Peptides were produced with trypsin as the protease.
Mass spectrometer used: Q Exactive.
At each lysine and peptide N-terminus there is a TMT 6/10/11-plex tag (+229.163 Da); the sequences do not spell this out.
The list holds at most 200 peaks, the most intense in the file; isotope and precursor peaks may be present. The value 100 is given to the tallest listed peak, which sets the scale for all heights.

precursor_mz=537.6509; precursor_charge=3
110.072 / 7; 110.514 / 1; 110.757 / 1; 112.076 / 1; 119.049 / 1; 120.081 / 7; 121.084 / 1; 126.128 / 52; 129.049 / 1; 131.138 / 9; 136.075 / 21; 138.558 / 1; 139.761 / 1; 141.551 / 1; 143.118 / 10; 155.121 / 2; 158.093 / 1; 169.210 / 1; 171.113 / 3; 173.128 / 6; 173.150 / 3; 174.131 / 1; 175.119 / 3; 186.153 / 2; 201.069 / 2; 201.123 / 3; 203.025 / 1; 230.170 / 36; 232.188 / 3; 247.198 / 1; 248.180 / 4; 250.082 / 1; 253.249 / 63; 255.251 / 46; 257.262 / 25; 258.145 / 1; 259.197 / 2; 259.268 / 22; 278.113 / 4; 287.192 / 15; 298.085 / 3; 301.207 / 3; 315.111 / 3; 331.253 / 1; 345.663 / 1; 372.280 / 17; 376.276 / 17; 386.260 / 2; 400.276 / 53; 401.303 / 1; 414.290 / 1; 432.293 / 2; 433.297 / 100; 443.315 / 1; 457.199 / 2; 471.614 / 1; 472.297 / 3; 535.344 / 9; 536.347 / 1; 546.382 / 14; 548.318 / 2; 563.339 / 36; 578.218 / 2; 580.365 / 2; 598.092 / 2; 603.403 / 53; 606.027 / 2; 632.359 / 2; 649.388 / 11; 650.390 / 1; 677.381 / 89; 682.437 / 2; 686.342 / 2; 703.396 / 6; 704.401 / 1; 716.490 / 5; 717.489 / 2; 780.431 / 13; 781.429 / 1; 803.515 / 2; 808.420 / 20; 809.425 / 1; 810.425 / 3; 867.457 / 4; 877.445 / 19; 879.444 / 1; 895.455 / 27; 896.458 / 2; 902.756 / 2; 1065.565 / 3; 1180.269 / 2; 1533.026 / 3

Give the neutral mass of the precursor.
1609.931 Da, which is the difference m/z − 1.00728 multiplied by 3.

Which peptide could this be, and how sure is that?
GIYNMSLGIGK (firm, 99%)

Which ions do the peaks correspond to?
376.276 = y1; 433.297 = y2; 546.382 = y3; 603.403 = y4; 716.490 = y5; 803.515 = y6; 287.192 = b1; 400.276 = b2; 563.339 = b3; 677.381 = b4; 808.420 = b5; 895.455 = b6; 1065.565 = b8; 877.445 = b6-H2O; 259.197 = a1; 372.280 = a2; 535.344 = a3; 649.388 = a4; 780.431 = a5; 867.457 = a6; 143.118 = internal LG-CO; 171.113 = internal LG; 173.128 = internal SL-CO; 201.123 = internal SL; 258.145 = internal SLG; 278.113 = internal YN; 136.075 = Imm-Y; 230.170 = tag ion; 126.128 = tag reporter; 131.138 = tag reporter; 174.131 = internal SL-CO M+1; 536.347 = a3 M+1; 650.390 = a4 M+1; 717.489 = y5 M+1; 781.429 = a5 M+1; 809.425 = b5 M+1; 896.458 = b6 M+1

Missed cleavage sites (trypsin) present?
It has none.

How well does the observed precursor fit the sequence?
The calculated m/z comes out at 537.6495, for an error of +2.6 ppm.